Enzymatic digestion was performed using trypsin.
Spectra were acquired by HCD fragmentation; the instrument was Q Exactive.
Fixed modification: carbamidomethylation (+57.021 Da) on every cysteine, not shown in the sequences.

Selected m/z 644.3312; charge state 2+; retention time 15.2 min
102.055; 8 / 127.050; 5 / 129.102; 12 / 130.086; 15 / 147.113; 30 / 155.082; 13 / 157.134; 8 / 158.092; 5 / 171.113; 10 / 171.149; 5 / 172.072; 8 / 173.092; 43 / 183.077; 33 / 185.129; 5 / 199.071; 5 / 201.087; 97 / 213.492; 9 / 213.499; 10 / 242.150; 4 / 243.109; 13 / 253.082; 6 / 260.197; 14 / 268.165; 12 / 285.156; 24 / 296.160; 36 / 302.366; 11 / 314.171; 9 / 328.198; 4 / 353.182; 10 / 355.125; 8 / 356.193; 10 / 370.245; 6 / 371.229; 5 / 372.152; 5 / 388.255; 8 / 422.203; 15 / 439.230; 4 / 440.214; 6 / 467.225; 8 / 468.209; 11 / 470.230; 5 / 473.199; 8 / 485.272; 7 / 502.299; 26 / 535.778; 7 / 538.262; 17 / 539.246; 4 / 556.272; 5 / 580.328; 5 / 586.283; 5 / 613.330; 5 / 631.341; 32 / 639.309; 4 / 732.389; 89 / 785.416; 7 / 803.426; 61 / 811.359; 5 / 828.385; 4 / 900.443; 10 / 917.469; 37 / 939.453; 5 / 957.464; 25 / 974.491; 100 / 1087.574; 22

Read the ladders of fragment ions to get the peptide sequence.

The precursor ion (m/z 644.3312, charge 2+) has a neutral mass of 1286.648 Da.

Reading the y ions from the C-terminus, with water plus a proton (19.018) as the start:
y1 147.113: +128.095 = K
y2 260.197: +113.084 = L/I
y3 388.255: +128.058 = Q
y4 502.299: +114.044 = N
y5 631.341: +129.042 = E
y6 732.389: +101.048 = T
y7 803.426: +71.037 = A
y8 917.469: +114.043 = N
y9 974.491: +57.022 = G
y10 1087.574: +113.083 = L/I
Difference between MH+ and the last y ion: 200.08 = possibly A + E

b fragments, read from the N-terminus, starting with one proton (1.007):
b2 201.087: +200.080 = possibly A + E
b3 314.171: +113.084 = L/I
b? 556.272: +242.101 = possibly N + Q

The steps fix <200.080>LGNATENQLK, where a mass stands for residues that they leave open. L = Leu or Ile.

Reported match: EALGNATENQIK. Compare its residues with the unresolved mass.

200.080 Da is EA, whose residues add up to 200.080.
Peptide mass: 1286.647 Da (calculated).

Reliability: 99%
Peak identities: y9+ = 974.491, b2+ = 201.087, y6+ = 732.389, y7+ = 803.426, a2+ = 173.092, y8+ = 917.469, b3-H2O+ = 296.160, b2-H2O+ = 183.077, y5+ = 631.341, y1+ = 147.113, y4+ = 502.299, y9-NH3+ = 957.464, internal LGN = 285.156, y10+ = 1087.574, b6-H2O+ = 538.262, y1-NH3+ = 130.086, y2+ = 260.197, internal NQ = 243.109, y1-H2O+ = 129.102, b5-NH3+ = 468.209, y8-NH3+ = 900.443, internal NQI = 356.193, b4-H2O+ = 353.182, internal LG = 171.113, b3+ = 314.171, internal TENQ = 473.199, b5-H2O+ = 467.225, a1+ = 102.055, internal AL-CO = 157.134, y3+ = 388.255, internal GN = 172.072, y4-NH3+ = 485.272, y10-NH3++ = 535.778, y7-H2O+ = 785.416, y3-H2O+ = 370.245, internal ENQ = 372.152, y3-NH3+ = 371.229, internal AL = 185.129, b6+ = 556.272, y5-H2O+ = 613.330, internal QI = 242.150, b7-H2O+ = 639.309, b6-NH3+ = 539.246